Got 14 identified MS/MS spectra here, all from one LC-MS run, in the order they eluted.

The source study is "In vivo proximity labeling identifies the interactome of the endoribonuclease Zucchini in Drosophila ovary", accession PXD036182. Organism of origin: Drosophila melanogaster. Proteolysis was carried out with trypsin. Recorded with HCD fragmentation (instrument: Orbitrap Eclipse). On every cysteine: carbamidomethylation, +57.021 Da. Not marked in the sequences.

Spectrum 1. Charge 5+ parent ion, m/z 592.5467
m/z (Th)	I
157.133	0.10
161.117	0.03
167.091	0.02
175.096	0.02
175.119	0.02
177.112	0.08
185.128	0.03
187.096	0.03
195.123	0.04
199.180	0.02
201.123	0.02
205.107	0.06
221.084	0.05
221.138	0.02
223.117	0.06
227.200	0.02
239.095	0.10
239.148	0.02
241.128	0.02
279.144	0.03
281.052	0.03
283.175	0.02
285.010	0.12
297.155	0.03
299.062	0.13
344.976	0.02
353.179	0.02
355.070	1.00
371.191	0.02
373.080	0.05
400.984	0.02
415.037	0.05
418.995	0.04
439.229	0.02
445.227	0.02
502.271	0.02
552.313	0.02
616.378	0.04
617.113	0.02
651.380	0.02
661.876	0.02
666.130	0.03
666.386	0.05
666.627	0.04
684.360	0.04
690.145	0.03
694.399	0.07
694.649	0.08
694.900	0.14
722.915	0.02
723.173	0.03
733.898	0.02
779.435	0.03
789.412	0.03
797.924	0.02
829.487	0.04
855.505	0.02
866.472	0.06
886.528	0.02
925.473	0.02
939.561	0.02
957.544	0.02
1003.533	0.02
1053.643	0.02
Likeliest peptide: ALIELREKGLIKQVVQHHSQVIYTR
Conf.: 90%
Alternatives: none
Theoretical neutral mass: 2957.6927 Da; Mass error: +1.5 ppm; Matched intensity: 14%; Bond coverage: 11 of 24; Species: Drosophila melanogaster; Precursor neutral mass: 2957.697 Da
What each peak is: 157.13 a2, 866.47 y7, 684.36 y11(2+), 185.13 b2, 789.41 y13-NH3(2+), 779.44 y6, 502.27 y8(2+), 651.38 y5, 733.90 y12(2+), 439.23 y3, 1003.53 y8, 797.92 y13(2+), 175.12 y1, 552.31 y4

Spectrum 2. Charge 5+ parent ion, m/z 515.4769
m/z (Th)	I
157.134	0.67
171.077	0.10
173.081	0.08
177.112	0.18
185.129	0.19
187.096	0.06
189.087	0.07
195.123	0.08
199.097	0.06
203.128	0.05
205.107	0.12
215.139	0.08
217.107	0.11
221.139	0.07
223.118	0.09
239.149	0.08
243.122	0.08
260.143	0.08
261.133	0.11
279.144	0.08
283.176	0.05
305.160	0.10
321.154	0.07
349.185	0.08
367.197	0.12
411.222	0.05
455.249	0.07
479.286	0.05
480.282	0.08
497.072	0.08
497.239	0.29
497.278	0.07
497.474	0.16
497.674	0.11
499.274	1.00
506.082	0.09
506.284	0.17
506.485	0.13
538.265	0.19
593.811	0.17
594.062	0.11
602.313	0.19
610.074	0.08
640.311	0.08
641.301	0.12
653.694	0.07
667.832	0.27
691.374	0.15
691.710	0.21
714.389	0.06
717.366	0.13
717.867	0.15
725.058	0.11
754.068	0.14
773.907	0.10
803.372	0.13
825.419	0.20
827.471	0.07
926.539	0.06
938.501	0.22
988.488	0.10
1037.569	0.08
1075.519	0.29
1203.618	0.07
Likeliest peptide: ALESTNARLALVMKSGKYCLGYK
Conf.: 99%
Alternatives: none
Theoretical neutral mass: 2572.3505 Da; Mass error: -0.9 ppm; Matched intensity: 47%; Bond coverage: 14 of 22; Species: Drosophila melanogaster; Precursor neutral mass: 2572.348 Da
What each peak is: 157.13 a2, 1075.52 y9, 667.83 y11(2+), 938.50 b9-H2O, 691.71 y18(3+)+i, 825.42 b8-H2O, 185.13 b2, 538.27 y9(2+), 602.31 y10(2+), 691.37 y18(3+), 717.87 y12(2+)+i, 754.07 y20(3+), 803.37 y6, 717.37 y12(2+), 367.20 y3, 725.06 y19(3+), 988.49 y8, 171.08 int. ST-H2O, 773.91 y13(2+), 480.28 y4, 349.19 y3-H2O, 260.14 int. MK, 640.31 y5, 1203.62 y10, 189.09 int. ST

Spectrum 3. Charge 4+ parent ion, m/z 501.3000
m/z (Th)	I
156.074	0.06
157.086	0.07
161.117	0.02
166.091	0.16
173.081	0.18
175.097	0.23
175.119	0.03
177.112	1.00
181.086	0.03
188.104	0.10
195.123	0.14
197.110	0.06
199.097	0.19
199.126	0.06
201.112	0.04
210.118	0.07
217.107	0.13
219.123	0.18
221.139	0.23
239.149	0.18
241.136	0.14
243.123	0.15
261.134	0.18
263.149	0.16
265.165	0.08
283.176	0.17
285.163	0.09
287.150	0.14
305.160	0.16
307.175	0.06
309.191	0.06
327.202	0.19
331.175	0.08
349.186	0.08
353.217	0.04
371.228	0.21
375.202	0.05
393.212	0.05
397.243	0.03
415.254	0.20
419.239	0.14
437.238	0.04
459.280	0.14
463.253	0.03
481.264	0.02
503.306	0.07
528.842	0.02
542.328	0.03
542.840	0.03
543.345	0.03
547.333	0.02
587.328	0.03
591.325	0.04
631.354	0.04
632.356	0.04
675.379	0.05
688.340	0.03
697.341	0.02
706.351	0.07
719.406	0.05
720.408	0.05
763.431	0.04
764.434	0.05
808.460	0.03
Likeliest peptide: TKTLVKNSIVVIDATPFR
Conf.: 90%
Alternatives: none
Theoretical neutral mass: 2001.1623 Da; Mass error: +4.3 ppm; Matched intensity: 8%; Bond coverage: 6 of 17; Species: Drosophila melanogaster; Precursor neutral mass: 2001.171 Da
What each peak is: 305.16 y2-NH3, 419.24 y3, 706.35 y6, 591.33 y5, 543.35 b5, 542.84 b10(2+), 175.12 y1, 688.34 y6-H2O

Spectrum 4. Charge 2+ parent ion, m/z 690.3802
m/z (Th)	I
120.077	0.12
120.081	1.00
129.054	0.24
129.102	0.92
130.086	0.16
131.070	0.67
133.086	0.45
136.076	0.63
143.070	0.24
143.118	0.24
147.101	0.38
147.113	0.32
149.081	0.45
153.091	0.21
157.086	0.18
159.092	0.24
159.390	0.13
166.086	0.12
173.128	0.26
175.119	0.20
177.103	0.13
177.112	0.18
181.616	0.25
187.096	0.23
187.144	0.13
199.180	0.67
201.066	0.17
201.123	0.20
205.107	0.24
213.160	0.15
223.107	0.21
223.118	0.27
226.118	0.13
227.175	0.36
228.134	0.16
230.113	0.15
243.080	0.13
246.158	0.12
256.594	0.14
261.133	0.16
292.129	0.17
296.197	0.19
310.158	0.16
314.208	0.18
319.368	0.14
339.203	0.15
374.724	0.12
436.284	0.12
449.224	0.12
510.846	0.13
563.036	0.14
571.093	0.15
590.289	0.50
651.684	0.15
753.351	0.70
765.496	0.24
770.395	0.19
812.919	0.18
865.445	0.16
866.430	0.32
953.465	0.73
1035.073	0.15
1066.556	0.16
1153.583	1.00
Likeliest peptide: LISLSLYGEQTR
Conf.: 99%
Alternatives: none
Theoretical neutral mass: 1378.7456 Da; Mass error: +0.2 ppm; Matched intensity: 32%; Bond coverage: 7 of 11; Precursor neutral mass: 1378.746 Da
What each peak is: 1153.58 y10, 953.47 y8, 753.35 y6, 199.18 a2, 136.08 Y immonium, 590.29 y5, 227.18 b2, 866.43 y7, 175.12 y1, 296.20 b3-H2O, 314.21 b3, 1066.56 y9

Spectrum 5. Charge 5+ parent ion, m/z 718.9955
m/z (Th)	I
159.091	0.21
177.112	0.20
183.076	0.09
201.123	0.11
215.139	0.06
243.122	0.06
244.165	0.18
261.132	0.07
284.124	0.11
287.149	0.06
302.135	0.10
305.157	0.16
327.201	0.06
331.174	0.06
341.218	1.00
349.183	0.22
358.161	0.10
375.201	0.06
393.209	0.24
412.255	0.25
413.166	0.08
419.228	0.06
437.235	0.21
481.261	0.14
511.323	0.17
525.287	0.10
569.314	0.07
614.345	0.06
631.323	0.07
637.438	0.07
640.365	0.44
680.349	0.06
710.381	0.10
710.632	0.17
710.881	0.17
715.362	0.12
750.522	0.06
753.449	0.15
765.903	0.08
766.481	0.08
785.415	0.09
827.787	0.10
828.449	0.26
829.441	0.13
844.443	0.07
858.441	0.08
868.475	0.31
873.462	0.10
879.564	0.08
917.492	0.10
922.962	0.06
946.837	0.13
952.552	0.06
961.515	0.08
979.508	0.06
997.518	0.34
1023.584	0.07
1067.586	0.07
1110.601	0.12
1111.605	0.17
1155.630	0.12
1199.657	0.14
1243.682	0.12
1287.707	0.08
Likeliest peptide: [Acetyl]-SATEGKVITCKAAVAWEAKKPLVIEDIEVAPPK
Conf.: 90%
Alternatives: none
Theoretical neutral mass: 3589.9430 Da; Mass error: -0.5 ppm; Matched intensity: 54%; Bond coverage: 15 of 32; Species: Drosophila melanogaster; Precursor neutral mass: 3589.941 Da
What each peak is: 341.22 y3, 640.37 y6, 997.52 y9, 868.48 y8, 828.45 b8, 412.26 y4, 349.18 b7-H2O(2+), 159.09 W immonium, 244.17 y2, 511.32 y5, 753.45 y7, 946.84 b26(3+), 715.36 b7, 1110.60 y10, 284.12 b3-H2O, 358.16 int. IED, 827.79 b23(3+), 302.14 b3, 183.08 b2-H2O, 858.44 b16(2+), 413.17 b4-H2O, 680.35 b13(2+), 215.14 int. IT, 922.96 b17(2+), 979.51 y9-H2O

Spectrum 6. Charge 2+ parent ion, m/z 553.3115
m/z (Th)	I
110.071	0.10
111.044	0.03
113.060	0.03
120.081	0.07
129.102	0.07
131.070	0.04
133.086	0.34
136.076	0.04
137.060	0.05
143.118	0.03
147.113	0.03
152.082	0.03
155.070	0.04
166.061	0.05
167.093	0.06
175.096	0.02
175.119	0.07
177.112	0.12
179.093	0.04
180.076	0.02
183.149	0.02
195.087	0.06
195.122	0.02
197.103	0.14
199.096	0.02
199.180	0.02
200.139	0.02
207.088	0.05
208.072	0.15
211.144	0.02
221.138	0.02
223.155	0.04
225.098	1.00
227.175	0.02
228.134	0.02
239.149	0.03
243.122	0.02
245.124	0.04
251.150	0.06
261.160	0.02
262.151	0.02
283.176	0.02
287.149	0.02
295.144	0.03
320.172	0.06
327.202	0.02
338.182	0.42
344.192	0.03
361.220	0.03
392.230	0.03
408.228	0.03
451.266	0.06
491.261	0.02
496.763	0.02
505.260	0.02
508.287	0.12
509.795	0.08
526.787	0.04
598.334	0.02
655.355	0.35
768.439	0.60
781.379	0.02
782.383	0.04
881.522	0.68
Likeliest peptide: SHLLFFVSR
Conf.: 99%
Alternatives: none
Theoretical neutral mass: 1104.6080 Da; Mass error: +0.4 ppm; Matched intensity: 71%; Bond coverage: 8 of 8; Species: Drosophila melanogaster; Precursor neutral mass: 1104.608 Da
What each peak is: 225.10 b2, 881.52 y7, 768.44 y6, 338.18 b3, 655.36 y5, 197.10 a2, 508.29 y4, 110.07 H immonium, 509.80 y8(2+), 175.12 y1, 120.08 F immonium, 251.15 int. HL, 320.17 b3-H2O, 451.27 b4, 207.09 b2-H2O, 223.16 int. HL-CO, 245.12 y2-NH3, 361.22 y3, 408.23 int. LFF, 344.19 y3-NH3, 295.14 int. FF, 598.33 b5, 262.15 y2, 491.26 y4-NH3, 227.18 int. LL, 261.16 int. LF, 199.18 int. LL-CO

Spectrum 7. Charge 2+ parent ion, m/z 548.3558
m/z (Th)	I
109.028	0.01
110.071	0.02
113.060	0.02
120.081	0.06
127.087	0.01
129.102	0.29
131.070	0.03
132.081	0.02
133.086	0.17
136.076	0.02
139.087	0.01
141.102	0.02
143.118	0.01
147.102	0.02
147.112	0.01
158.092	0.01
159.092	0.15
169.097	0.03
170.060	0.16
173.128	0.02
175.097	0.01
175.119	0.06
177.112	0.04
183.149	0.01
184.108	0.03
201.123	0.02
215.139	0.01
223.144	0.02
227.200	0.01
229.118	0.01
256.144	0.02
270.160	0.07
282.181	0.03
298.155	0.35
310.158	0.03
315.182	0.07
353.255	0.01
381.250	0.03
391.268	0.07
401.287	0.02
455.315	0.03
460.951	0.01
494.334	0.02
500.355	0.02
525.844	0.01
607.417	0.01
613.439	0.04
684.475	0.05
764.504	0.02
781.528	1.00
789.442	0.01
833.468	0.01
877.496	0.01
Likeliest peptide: WKPALVLLR
Conf.: 99%
Alternatives: none
Theoretical neutral mass: 1094.6964 Da; Mass error: +0.6 ppm; Matched intensity: 62%; Bond coverage: 7 of 8; Species: Drosophila melanogaster; Precursor neutral mass: 1094.697 Da
What each peak is: 781.53 y7, 298.16 b2-NH3, 159.09 W immonium, 315.18 b2, 391.27 y7(2+), 175.12 y1, 684.48 y6, 613.44 y5, 381.25 int. PALV, 282.18 int. PAL, 169.10 int. PA, 455.32 y8(2+), 500.36 y4, 764.50 y7-NH3, 401.29 y3, 141.10 int. PA-CO, 494.33 int. PALVL, 607.42 int. PALVLL, 158.09 y1-NH3

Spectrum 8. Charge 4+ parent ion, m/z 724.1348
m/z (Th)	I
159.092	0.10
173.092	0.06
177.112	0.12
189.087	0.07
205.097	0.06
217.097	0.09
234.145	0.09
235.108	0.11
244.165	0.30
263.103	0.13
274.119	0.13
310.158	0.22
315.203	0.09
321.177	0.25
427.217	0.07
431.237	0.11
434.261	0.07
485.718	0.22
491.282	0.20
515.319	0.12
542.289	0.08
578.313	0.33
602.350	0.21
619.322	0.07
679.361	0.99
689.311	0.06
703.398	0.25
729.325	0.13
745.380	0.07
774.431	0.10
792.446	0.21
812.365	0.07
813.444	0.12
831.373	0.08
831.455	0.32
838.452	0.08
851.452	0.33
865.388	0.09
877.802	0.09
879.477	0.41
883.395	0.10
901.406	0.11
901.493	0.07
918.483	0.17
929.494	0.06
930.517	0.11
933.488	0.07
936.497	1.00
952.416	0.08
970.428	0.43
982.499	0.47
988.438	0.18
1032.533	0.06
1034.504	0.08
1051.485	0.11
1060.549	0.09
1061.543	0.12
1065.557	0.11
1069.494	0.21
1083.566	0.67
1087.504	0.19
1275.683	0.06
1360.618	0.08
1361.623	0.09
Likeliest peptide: FDPTEVKLVYLRCVGGEVGATSSLAPK
Conf.: 90%
Alternatives: none
Theoretical neutral mass: 2892.5055 Da; Mass error: +1.6 ppm; Matched intensity: 26%; Bond coverage: 11 of 26; Species: Drosophila melanogaster; Precursor neutral mass: 2892.510 Da
What each peak is: 982.50 b17(2+), 851.45 y17(2+), 831.46 y9, 244.17 y2, 703.40 y7, 602.35 y6, 263.10 b2, 813.44 y9-H2O, 515.32 y5, 930.52 y10, 235.11 a2, 774.43 y8, 1060.55 b19(2+), 315.20 y3, 877.80 y25(3+), 427.22 int. PTEV, 689.31 b6

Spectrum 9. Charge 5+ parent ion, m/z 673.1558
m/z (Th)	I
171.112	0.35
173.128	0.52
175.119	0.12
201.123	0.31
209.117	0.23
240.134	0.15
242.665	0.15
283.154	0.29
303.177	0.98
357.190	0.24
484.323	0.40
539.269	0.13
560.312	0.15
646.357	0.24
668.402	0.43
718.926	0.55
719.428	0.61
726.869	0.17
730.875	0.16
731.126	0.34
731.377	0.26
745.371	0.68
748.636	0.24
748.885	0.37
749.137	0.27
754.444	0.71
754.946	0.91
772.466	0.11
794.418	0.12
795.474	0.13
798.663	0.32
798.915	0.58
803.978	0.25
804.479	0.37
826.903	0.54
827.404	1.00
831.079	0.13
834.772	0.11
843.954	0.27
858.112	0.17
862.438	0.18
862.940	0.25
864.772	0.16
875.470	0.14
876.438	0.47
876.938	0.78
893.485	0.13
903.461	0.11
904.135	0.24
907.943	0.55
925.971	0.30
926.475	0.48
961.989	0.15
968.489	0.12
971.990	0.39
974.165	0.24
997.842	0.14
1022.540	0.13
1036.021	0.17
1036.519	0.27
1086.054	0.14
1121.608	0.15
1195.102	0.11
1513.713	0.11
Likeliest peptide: AVSIAPNHAIAFVQKCYAEYRLSLLAGDQR
Conf.: 90%
Alternatives: none
Theoretical neutral mass: 3360.7401 Da; Mass error: +0.7 ppm; Matched intensity: 22%; Bond coverage: 11 of 29; Species: Drosophila melanogaster; Precursor neutral mass: 3360.743 Da
What each peak is: 303.18 y2, 745.37 b20(3+), 907.94 y15(2+), 971.99 y16(2+), 171.11 b2, 1036.52 b19(2+)+i, 974.17 y25(3+), 646.36 b13(2+), 858.11 y22(3+), 1036.02 b19(2+), 240.13 b3-H2O, 997.84 y26(3+), 175.12 y1

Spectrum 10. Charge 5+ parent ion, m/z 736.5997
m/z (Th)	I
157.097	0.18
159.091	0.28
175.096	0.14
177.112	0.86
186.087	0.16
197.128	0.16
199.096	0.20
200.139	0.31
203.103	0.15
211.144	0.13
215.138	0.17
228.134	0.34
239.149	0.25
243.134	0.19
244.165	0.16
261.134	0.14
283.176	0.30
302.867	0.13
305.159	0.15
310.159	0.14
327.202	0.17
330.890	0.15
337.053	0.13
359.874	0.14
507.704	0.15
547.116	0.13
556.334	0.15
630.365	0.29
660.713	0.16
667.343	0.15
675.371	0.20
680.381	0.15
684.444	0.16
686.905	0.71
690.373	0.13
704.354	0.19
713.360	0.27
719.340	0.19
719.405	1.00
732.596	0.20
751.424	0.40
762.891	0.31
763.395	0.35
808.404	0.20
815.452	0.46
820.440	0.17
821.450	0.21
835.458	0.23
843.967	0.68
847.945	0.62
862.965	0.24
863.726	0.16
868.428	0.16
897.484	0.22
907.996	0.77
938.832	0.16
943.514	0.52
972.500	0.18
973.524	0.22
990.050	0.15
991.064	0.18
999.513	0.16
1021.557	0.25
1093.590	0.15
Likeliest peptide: SALEATHKGWGTSVVIGVAGAGQEISTRPFQLVVGR
Conf.: 90%
Alternatives: none
Theoretical neutral mass: 3677.9642 Da; Mass error: -0.6 ppm; Matched intensity: 49%; Bond coverage: 12 of 35; Species: Drosophila melanogaster; Precursor neutral mass: 3677.962 Da
What each peak is: 908.00 y17(2+), 686.91 y12(2+), 843.97 y15(2+), 847.95 b17(2+), 943.51 y18(2+), 815.45 y14(2+), 751.42 y13(2+), 763.40 b15(2+)+i, 228.13 int. GVA, 762.89 b15(2+), 630.37 y11(2+), 159.09 W immonium, 713.36 b14(2+), 1021.56 y20(2+), 835.46 y15-NH3(2+), 897.48 b18(2+), 704.35 b14-H2O(2+), 243.13 int. LE, 157.10 int. GV, 215.14 int. LE-CO, 820.44 b8-H2O, 186.09 int. GQ, 244.17 a3, 1093.59 y32(3+)

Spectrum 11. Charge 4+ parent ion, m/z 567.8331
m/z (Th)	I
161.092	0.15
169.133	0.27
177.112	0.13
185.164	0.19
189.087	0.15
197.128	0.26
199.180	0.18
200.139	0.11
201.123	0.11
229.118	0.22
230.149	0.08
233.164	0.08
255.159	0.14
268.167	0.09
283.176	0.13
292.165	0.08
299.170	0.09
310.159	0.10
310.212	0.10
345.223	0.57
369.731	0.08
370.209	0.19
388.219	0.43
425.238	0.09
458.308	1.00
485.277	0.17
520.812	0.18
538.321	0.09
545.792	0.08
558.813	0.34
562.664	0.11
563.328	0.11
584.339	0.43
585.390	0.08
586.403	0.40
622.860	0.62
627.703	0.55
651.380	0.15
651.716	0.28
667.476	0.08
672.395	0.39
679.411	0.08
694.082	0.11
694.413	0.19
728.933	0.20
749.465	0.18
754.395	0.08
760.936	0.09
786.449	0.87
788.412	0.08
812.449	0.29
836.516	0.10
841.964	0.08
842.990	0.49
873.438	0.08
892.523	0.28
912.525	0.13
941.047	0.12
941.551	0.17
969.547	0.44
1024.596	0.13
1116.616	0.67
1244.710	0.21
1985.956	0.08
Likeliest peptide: STKAPVIDLVKFGYYKLLGR
Conf.: 99%
Alternatives: none
Theoretical neutral mass: 2267.3042 Da; Mass error: -0.4 ppm; Matched intensity: 85%; Bond coverage: 16 of 19; Species: Drosophila melanogaster; Precursor neutral mass: 2267.303 Da
What each peak is: 458.31 y4, 786.45 y13(2+), 1116.62 y9, 622.86 y10(2+), 345.22 y3, 627.70 y16(3+), 842.99 y14(2+), 969.55 y8, 388.22 b4, 584.34 b6, 586.40 y5, 672.40 y11(2+), 558.81 y9(2+), 812.45 b8, 651.72 y17(3+)+i, 892.52 y15(2+), 169.13 int. PV-CO, 197.13 int. PV, 229.12 int. ID, 1244.71 y10, 728.93 y12(2+), 370.21 b4-H2O, 694.41 y18(3+)+i, 749.47 y6, 520.81 y18(4+), 941.55 y16(2+)+i, 161.09 a2, 189.09 b2, 651.38 y17(3+), 1024.60 b10, 912.53 y7, 941.05 y16(2+), 200.14 int. KA, 201.12 int. ID-CO, 694.08 y18(3+), 563.33 precursor-H2O(4+), 310.21 int. PVI, 299.17 b3-H2O, 538.32 int. PVIDL, 268.17 int. APV, 425.24 int. PVID, 679.41 b7-H2O, 292.17 int. YK, 841.96 b15(2+), 230.15 int. TK

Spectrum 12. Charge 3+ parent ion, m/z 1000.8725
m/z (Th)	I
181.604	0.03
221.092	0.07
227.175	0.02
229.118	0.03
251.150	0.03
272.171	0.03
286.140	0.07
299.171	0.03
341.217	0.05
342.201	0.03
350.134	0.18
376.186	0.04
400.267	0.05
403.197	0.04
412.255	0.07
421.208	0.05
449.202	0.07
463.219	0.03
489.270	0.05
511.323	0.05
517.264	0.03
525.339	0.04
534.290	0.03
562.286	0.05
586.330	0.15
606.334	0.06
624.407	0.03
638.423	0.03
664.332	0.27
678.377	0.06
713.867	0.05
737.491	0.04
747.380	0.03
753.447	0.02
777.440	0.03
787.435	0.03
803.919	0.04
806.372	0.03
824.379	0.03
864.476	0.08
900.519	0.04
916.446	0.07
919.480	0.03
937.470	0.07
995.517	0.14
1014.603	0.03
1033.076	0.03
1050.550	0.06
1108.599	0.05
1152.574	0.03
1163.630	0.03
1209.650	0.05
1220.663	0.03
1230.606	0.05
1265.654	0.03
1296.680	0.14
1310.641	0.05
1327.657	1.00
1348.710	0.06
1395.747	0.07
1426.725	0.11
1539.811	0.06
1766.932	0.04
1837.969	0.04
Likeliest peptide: YGEVLFDILIAGGLLVPGGSISQDGEKPR
Conf.: 99%
Alternatives: none
Theoretical neutral mass: 2999.5968 Da; Mass error: -0.4 ppm; Matched intensity: 68%; Bond coverage: 18 of 28; Species: Drosophila melanogaster; Precursor neutral mass: 2999.596 Da
What each peak is: 1327.66 y13, 664.33 y13(2+), 350.13 b3, 586.33 y5, 1426.73 y14, 916.45 y8, 937.47 b8, 221.09 b2, 449.20 b4, 286.14 int. GEV, 1539.81 y15, 1050.55 b9, 1348.71 b13, 1230.61 y12, 489.27 int. EVLF, 713.87 y14(2+), 421.21 a4, 1310.64 y13-NH3, 341.22 int. GGLL, 562.29 b5, 400.27 y3, 376.19 int. LFD, 1766.93 y18, 1837.97 y19, 272.17 y2, 1163.63 b10, 824.38 b7, 534.29 a5, 229.12 int. EV, 806.37 b7-H2O, 299.17 int. IAGG, 342.20 int. EVL, 227.18 int. IL

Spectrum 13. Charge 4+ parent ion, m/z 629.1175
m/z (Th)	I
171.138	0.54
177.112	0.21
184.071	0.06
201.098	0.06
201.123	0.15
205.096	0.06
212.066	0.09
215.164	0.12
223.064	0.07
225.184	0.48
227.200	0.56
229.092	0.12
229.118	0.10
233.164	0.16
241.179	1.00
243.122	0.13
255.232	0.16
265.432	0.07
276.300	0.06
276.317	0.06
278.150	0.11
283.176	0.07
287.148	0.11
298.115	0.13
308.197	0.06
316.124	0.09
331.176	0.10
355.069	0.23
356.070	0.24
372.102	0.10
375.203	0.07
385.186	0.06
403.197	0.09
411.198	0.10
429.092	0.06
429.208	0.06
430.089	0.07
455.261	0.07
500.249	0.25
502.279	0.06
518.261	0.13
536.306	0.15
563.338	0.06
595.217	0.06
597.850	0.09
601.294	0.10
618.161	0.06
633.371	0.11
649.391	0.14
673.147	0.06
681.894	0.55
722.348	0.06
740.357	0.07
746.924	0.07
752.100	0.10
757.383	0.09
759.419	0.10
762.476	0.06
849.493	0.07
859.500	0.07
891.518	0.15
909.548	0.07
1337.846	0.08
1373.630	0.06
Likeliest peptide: FIPPLLDLLEPALQSPEPVLRR
Conf.: 90%
Alternatives: none
Theoretical neutral mass: 2512.4417 Da; Mass error: -0.3 ppm; Matched intensity: 13%; Bond coverage: 6 of 21; Precursor neutral mass: 2512.441 Da
What each peak is: 681.89 y12(2+), 233.16 a2, 633.37 y11(2+), 597.85 y10(2+), 909.55 b8, 455.26 b4, 859.50 y15(2+), 849.49 y7-NH3

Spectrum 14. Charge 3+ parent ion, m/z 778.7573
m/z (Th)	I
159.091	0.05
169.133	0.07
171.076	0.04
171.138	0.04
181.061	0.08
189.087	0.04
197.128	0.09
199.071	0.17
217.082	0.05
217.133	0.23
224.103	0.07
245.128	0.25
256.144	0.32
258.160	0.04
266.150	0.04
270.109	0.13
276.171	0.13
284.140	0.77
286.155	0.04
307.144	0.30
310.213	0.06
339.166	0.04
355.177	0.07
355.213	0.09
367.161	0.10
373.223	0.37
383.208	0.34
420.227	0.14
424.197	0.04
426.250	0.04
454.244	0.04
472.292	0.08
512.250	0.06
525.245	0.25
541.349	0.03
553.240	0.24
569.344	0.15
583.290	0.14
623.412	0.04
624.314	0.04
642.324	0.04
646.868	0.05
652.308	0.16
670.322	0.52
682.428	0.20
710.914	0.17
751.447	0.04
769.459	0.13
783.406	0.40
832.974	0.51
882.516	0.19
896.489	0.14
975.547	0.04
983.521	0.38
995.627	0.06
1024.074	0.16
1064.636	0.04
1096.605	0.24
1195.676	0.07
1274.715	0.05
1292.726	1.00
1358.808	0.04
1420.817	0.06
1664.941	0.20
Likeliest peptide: ESAPWVPFKPVLSLLSYLCK
Conf.: 99%
Alternatives: none
Theoretical neutral mass: 2333.2494 Da; Mass error: +0.3 ppm; Matched intensity: 89%; Bond coverage: 16 of 19; Species: Drosophila melanogaster; Precursor neutral mass: 2333.250 Da
What each peak is: 1292.73 y11, 284.14 int. PW, 670.32 b6, 832.97 b15(2+), 783.41 y6, 983.52 y8, 373.22 int. PFK, 383.21 int. PWV, 256.14 int. PW-CO, 307.14 y2, 245.13 int. PF, 553.24 b5-H2O, 1096.61 y9, 217.13 int. PF-CO, 1664.94 b15, 682.43 int. PFKPVL, 882.52 y15(2+), 710.91 y12(2+), 199.07 b2-H2O, 652.31 b6-H2O, 1024.07 y17(2+), 569.34 int. PFKPV, 420.23 y3, 583.29 y4, 896.49 y7, 276.17 int. FK, 270.11 b3-H2O, 367.16 b4-H2O, 197.13 int. VP, 472.29 int. VPFK, 355.18 int. APW, 169.13 int. VP-CO, 1195.68 y10, 310.21 int. PVL, 1420.82 y12, 159.09 W immonium, 646.87 y11(2+), 217.08 b2, 1274.72 y11-H2O, 258.16 int. WV-CO, 623.41 int. PVLSLL, 454.24 int. APWV, 975.55 y16(2+), 642.32 a6, 189.09 a2, 286.16 int. WV